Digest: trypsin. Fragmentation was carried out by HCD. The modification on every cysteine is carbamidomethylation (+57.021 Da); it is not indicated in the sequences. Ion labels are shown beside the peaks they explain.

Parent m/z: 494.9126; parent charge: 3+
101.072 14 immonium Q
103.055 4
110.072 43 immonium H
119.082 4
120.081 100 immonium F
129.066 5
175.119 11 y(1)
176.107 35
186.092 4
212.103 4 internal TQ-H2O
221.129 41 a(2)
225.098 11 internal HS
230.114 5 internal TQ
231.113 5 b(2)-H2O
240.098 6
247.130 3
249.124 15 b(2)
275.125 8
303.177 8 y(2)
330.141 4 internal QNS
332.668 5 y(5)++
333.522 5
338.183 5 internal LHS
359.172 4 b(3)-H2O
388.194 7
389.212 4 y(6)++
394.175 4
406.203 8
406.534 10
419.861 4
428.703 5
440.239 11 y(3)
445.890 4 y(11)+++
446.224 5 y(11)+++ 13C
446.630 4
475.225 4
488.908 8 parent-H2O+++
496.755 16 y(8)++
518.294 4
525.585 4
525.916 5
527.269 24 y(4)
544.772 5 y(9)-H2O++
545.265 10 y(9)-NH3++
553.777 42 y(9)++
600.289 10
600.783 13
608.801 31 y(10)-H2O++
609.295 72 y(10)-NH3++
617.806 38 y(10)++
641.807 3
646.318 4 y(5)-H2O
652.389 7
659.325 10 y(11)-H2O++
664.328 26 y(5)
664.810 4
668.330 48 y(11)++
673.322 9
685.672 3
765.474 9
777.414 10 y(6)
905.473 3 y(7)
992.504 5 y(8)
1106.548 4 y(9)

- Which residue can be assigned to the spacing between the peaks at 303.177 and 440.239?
  Delta = 137.062; match: histidine (H) (residue mass 137.059).

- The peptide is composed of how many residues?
  12 amino acid residues.

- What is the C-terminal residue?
  R, arginine.

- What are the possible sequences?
  1) FTQNSQLHSHQR	99%